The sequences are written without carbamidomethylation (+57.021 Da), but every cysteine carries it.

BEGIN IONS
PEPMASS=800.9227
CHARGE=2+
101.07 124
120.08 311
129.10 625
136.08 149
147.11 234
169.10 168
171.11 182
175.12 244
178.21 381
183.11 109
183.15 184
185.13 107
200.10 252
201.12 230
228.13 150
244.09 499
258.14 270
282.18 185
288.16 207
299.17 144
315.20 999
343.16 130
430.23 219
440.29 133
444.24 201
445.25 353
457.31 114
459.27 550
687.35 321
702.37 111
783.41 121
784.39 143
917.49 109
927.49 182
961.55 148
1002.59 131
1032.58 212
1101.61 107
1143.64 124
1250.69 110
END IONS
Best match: none found

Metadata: The sample was sourced from Borreliella burgdorferi. Recorded for this sample: run type: fraction series; strain: B31-5A4; extract: total proteome, high pH reversed-phase fractionation; fraction: fraction 2.